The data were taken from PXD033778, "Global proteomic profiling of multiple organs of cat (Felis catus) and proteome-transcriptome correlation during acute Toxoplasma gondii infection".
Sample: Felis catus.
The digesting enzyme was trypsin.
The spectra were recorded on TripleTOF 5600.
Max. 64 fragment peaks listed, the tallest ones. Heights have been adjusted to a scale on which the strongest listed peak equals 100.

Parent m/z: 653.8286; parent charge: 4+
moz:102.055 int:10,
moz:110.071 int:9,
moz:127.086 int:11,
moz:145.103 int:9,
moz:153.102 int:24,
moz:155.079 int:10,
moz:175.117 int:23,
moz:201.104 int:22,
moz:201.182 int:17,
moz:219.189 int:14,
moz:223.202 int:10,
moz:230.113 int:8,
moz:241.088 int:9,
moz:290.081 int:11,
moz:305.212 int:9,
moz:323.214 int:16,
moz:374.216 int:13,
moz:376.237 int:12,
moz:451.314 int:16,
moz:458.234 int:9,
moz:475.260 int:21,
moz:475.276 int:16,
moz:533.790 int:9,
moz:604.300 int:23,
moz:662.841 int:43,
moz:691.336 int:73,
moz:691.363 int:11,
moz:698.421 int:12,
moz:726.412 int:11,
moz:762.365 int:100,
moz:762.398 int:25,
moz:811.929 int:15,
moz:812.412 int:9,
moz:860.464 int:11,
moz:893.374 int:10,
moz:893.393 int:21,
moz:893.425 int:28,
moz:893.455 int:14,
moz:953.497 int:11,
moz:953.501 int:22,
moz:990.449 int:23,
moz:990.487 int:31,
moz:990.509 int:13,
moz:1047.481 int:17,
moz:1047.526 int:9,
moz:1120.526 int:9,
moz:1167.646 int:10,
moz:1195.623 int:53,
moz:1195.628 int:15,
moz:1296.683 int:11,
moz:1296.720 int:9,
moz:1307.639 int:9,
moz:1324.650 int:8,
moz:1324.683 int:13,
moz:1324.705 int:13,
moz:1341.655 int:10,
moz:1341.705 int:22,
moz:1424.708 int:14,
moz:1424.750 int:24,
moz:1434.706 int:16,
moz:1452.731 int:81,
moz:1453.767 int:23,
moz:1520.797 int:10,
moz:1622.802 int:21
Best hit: (+304.21)-AYREELEEQLGPMASETQAR
Estimated probability: 0.99
Mods: an iTRAQ 8-plex tag on the N-terminus; Chemical formula: C103[13C]7H178N31[15N]O39S; Error: -0.1 ppm; Intensity explained: 50%; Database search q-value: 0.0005; Protein match: Apolipoprotein E (NOP53, A0ABI7Y5R7); Precursor neutral mass: 2611.285 Da
Peak annotations:
| m/z | ion |
|---|---|
| 762.37 | y7 |
| 1452.73 | b9 |
| 691.34 | y6 |
| 662.84 | b8^2 |
| 893.43 | y8 |
| 604.30 | y5 |
| 990.45 | y9 |
| 175.12 | y1 |
| 953.50 | b5 |
| 475.26 | y4 |
| 1622.80 | b11 |
| 1047.48 | y10 |
| 1434.71 | b9-H2O |
| 811.93 | b11^2 |
| 1195.63 | b7 |
| 1324.68 | b8 |
| 374.22 | y3 |
| 102.06 | imm E |
| 305.21 | whole tag |
| 1307.64 | b8-NH3 |
| 458.23 | y4-NH3 |
| 533.79 | b6^2 |
| 230.11 | internal TQ |